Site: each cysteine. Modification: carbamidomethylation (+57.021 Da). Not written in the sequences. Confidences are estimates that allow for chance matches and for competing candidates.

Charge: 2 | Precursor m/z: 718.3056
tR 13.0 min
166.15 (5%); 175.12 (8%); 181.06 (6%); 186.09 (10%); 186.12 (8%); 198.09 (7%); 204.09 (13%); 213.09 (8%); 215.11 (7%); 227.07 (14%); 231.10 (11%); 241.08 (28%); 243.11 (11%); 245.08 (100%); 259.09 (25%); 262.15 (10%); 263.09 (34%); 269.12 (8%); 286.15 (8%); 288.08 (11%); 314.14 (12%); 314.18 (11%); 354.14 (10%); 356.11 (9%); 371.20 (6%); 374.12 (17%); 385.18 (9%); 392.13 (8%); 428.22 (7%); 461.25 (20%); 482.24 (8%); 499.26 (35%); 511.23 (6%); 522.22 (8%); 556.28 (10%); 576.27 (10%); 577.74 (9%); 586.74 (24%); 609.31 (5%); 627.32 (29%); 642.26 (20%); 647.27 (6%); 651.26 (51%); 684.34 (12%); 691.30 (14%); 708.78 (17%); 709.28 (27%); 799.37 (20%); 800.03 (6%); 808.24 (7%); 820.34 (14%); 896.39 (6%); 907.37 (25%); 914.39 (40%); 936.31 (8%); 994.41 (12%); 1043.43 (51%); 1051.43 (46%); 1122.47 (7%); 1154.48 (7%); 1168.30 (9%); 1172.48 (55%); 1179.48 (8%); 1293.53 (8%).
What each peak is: y(1) = 175.12; y(2) = 262.15; y(4) = 461.25; y(5) = 576.27; y(6) = 691.30; y(7) = 820.34; y(8) = 907.37; y(9) = 994.41; y(10) = 1051.43; y(11) = 1122.47; y(12) = 1179.48; y(14) = 1293.53; y(14)++ = 647.27; b(5) = 314.14; b(6) = 385.18; b(8)-H2O = 511.23; a(5) = 286.15; int. AGG = 186.09; int. AGGG = 243.11
Best candidate: AAGGGAGSSEDDAQSR
Confidence: 0.99
Lower-ranked matches: none found
PTMs: none | Calculated mass: 1434.5971 Da | Precursor error: -0.3 ppm | Share of listed intensity explained: 23% | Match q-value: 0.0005 | Order not fixed by the main ion series: A13-Q14

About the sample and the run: Proteins were cut into peptides with trypsin. The peptide ions were fragmented by HCD.